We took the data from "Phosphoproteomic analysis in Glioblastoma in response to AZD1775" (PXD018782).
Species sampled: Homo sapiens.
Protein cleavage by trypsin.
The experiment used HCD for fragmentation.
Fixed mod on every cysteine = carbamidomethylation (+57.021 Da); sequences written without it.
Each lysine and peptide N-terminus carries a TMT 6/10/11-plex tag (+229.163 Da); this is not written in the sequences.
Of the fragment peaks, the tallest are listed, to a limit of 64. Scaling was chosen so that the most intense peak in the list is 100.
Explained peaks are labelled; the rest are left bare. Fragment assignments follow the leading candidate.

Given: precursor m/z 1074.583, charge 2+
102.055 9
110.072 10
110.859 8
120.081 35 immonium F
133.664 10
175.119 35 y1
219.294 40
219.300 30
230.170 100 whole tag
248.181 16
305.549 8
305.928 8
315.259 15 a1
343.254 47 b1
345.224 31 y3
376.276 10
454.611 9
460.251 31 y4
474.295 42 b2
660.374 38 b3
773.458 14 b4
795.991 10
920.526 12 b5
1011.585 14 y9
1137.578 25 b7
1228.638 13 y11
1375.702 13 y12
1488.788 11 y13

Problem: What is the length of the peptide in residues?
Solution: A total of 16 residues.

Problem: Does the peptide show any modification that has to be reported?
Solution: Nope.

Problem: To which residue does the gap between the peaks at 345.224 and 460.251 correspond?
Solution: The step is 115.027; aspartate (D) has residue mass 115.027 and matches it.

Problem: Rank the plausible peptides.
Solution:
  LMWLFGCPLLLDDVAR: confident, 99%

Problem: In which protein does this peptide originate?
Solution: Phosphoribosylformylglycinamidine synthase (PFAS, O15067), residues 60 to 75.

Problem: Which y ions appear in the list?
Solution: y1, y3, y4, y9, y11, y12 and y13.

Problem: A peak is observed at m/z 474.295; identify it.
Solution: m/z 474.295: b2, the first 2 residues (LM), charge 1+.

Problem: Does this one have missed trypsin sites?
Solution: The peptide contains none.